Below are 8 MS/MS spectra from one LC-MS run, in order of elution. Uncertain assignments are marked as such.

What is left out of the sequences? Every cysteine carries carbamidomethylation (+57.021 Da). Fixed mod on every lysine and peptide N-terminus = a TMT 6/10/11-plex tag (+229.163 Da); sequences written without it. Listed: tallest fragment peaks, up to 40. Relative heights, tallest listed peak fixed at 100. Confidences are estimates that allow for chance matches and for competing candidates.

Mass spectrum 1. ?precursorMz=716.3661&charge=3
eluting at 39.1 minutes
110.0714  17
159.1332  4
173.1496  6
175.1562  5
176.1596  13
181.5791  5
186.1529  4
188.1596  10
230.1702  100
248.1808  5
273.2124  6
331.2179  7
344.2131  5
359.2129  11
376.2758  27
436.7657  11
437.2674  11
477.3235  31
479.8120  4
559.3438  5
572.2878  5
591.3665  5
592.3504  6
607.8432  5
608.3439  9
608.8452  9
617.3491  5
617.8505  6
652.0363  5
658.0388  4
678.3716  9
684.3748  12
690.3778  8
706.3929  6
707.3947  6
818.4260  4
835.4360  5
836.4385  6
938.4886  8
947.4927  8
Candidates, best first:
  EKSS(ph)INDENDTK (prob. 60%)
  EKS(ph)SINDENDTK (prob. 40%)
Localization is not certain.
Annotation for the first candidate:
230.1702 → cleaved tag
331.2179 → a1
359.2129 → b1
376.2758 → y1
436.7657 → b4-H3PO4²⁺
437.2674 → b4-H3PO4²⁺ 13C
477.3235 → y2
592.3504 → y3
607.8432 → b7-H3PO4²⁺
706.3929 → y4
835.4360 → y5

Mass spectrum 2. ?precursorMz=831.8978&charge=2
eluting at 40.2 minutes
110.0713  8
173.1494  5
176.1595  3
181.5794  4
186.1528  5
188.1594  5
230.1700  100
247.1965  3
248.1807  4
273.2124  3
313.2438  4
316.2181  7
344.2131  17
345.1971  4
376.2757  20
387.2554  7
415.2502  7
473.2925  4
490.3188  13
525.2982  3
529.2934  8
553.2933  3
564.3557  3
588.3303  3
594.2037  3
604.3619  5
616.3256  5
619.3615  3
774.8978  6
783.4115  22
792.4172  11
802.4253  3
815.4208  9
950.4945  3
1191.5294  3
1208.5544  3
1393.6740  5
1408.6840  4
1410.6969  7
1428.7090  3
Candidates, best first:
  NANSFS(ph)NENK (prob. 98%)
Formula: C61[13C]8H110N17[15N]2O26P
Precursor error: -0.3 ppm
Species: Plasmodium falciparum
Annotation:
230.1700 → cleaved tag
316.2181 → a1
344.2131 → b1
376.2757 → y1
387.2554 → a2
415.2502 → b2
473.2925 → y2-NH3
490.3188 → y2
529.2934 → b3
588.3303 → a4
616.3256 → b4
619.3615 → y3
802.4253 → y5-H3PO4

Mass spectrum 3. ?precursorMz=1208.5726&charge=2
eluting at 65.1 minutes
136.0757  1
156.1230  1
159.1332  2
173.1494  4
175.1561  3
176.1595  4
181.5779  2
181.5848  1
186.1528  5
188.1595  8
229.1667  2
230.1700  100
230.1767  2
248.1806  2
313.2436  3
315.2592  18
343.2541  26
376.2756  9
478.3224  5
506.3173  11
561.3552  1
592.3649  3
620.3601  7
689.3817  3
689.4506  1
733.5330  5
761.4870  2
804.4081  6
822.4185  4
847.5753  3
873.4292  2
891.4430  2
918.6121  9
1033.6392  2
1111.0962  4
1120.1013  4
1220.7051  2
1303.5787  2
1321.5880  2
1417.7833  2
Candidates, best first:
  LYNS(ph)DS(ph)QGEDANKK (prob. 99%)
Formula: C88[13C]12H163N22[15N]3O39P2
Precursor error: -0.9 ppm
Species: Plasmodium falciparum
Annotation:
136.0757 → immonium Y
230.1700 → cleaved tag
315.2592 → a1
343.2541 → b1
376.2756 → y1
478.3224 → a2
506.3173 → b2
592.3649 → a3
620.3601 → b3
689.3817 → b4-H3PO4
733.5330 → y2
804.4081 → b5-H3PO4
847.5753 → y3
918.6121 → y4
1033.6392 → y5

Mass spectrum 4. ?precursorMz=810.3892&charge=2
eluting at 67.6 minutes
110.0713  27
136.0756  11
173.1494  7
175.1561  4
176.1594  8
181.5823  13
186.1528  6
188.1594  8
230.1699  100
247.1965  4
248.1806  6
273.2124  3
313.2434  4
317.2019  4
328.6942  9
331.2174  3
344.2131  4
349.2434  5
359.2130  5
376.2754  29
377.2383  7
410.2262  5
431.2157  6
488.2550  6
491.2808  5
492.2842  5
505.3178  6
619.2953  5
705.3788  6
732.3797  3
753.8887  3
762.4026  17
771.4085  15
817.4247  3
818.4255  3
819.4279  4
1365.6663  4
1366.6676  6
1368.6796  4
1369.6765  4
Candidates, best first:
  FNVDNS(ph)EEK (prob. 99%)
Formula: C61[13C]8H109N14[15N]2O26P
Precursor error: -0.4 ppm
Species: Plasmodium falciparum
Annotation:
230.1699 → cleaved tag
349.2434 → a1
376.2754 → y1
377.2383 → b1
491.2808 → b2
505.3178 → y2
705.3788 → b4
817.4247 → y5-H3PO4

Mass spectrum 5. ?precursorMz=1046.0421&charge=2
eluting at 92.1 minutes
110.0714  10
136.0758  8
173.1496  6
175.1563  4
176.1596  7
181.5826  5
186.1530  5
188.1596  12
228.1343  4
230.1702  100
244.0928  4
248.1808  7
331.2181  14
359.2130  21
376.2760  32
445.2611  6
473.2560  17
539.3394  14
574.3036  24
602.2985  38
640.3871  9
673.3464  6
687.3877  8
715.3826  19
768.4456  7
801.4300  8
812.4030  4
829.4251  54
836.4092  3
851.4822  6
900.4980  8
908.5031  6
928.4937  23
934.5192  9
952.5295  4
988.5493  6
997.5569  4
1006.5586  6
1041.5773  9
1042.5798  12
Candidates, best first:
  ENELNVITT(ph)QTYK (prob. 90%)
  ENELNVIT(ph)TQTYK (prob. 10%)
Localization is not certain.
Formula: C83[13C]8H150N19[15N]2O32P
Precursor error: -0.3 ppm
Species: Plasmodium falciparum
Annotation for the first candidate:
136.0758 → immonium Y
228.1343 → int. LN
230.1702 → cleaved tag
244.0928 → int. NE
331.2181 → a1
359.2130 → b1
376.2760 → y1
445.2611 → a2
473.2560 → b2
539.3394 → y2
574.3036 → a3
602.2985 → b3
640.3871 → y3
687.3877 → a4
715.3826 → b4
768.4456 → y4
801.4300 → a5
812.4030 → b5-NH3
829.4251 → b5
851.4822 → y5-H3PO4
900.4980 → a6
928.4937 → b6
952.5295 → y6-H3PO4
1041.5773 → b7
1042.5798 → b7 13C

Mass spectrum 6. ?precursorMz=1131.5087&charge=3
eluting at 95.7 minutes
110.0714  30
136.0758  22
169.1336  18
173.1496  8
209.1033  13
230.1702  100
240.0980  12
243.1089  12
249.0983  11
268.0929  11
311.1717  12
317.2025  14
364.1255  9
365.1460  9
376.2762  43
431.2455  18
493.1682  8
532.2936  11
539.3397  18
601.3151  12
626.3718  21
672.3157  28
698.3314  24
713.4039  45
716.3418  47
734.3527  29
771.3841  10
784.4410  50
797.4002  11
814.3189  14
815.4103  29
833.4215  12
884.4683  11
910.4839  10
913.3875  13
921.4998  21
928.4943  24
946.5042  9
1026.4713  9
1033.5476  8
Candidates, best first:
  SNTS(ph)DVLSSEPVNQGFY(ph)EQHASSYK (prob. 60%)
  SNTS(ph)DVLSS(ph)EPVNQGFYEQHASSYK (prob. 20%)
  SNTS(ph)DVLS(ph)SEPVNQGFYEQHASSYK (prob. 10%)
Localization is not certain.
Species: Plasmodium falciparum
Annotation for the first candidate:
110.0714 → immonium H
136.0758 → immonium Y
209.1033 → int. HA
230.1702 → cleaved tag
243.1089 → int. NQ
311.1717 → int. PVN
317.2025 → b1
376.2762 → y1
431.2455 → b2
532.2936 → b3
539.3397 → y2
601.3151 → b4-H3PO4
626.3718 → y3
713.4039 → y4
716.3418 → b5-H3PO4
784.4410 → y5
814.3189 → b5
815.4103 → b6-H3PO4
913.3875 → b6
921.4998 → y6
928.4943 → b7-H3PO4
1026.4713 → b7

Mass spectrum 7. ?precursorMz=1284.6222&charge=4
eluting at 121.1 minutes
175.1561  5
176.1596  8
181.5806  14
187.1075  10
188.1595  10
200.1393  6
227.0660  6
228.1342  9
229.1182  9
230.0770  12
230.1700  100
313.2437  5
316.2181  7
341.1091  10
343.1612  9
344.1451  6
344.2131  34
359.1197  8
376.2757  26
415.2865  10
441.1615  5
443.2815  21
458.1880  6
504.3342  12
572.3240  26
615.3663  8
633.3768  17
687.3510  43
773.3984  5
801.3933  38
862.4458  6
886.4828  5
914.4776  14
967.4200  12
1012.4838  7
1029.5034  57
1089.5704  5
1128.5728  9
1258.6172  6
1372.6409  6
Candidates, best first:
  NVEDNLDVEDNLDVEDNLINVKES(ph)KDT(ph)EVQNDEQK (prob. 90%)
Formula: C198[13C]16H350N50[15N]4O86P2
Precursor error: +0.6 ppm
Species: Plasmodium falciparum
Annotation:
200.1393 → int. NL-CO
228.1342 → int. NL
229.1182 → int. VE
230.0770 → int. DN
230.1700 → cleaved tag
316.2181 → a1
341.1091 → int. EDN-H2O
343.1612 → int. DNL
344.1451 → int. VED
344.2131 → b1
359.1197 → int. EDN
376.2757 → y1
415.2865 → a2
443.2815 → b2
458.1880 → int. VEDN
504.3342 → y2
572.3240 → b3
615.3663 → y3-H2O
633.3768 → y3
687.3510 → b4
773.3984 → a5
801.3933 → b5
862.4458 → y5
886.4828 → a6
914.4776 → b6
1012.4838 → b7-NH3
1029.5034 → b7
1089.5704 → y7
1128.5728 → b8
1372.6409 → b10

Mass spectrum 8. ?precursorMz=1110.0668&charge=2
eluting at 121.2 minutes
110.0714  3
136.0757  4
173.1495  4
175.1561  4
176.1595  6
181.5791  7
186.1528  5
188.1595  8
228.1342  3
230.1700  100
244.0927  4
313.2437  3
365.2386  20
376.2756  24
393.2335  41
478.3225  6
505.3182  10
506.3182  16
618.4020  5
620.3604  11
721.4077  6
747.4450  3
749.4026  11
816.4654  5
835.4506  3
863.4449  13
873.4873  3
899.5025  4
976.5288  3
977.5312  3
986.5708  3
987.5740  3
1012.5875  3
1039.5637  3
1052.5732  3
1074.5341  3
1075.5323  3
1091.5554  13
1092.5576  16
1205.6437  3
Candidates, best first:
  YINENIDLTS(ph)ELEK (prob. 85%)
  YINENIDLT(ph)SELEK (prob. 15%)
Localization is not certain.
Formula: C89[13C]8H158N19[15N]2O35P
Precursor error: +0.7 ppm
Species: Plasmodium falciparum
Annotation for the first candidate:
136.0757 → immonium Y
228.1342 → int. IN
230.1700 → cleaved tag
244.0927 → int. NE
365.2386 → a1
376.2756 → y1
393.2335 → b1
478.3225 → a2
505.3182 → y2
506.3182 → b2
618.4020 → y3
620.3604 → b3
721.4077 → a4
747.4450 → y4
749.4026 → b4
816.4654 → y5-H3PO4
835.4506 → a5
863.4449 → b5
976.5288 → b6
977.5312 → b6 13C
1074.5341 → b7-NH3
1075.5323 → b7-NH3 13C
1091.5554 → b7
1092.5576 → b7 13C

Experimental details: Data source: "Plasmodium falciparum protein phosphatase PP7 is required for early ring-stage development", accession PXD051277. Sample: Plasmodium falciparum 3D7. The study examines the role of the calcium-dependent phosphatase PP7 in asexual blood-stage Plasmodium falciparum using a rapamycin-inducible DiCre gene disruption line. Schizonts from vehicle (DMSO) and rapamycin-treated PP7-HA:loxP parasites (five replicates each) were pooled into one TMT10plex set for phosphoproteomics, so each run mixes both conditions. Recorded for this sample: strain: 3D7 DiCre PP7-HA:loxP; material: schizonts (saponin-lysed parasite pellet); medium: RPMI 1640 with Albumax II in human erythrocytes; extract: SMOAC phosphopeptide enrichment, basic reversed-phase fractionation; tmt channels: vehicle (DMSO) vs rapamycin-induced PP7 disruption, 5 each; fraction: fraction 4. Peptides were generated by digestion with trypsin. Instrument used: Orbitrap Eclipse. Fragmentation used: HCD.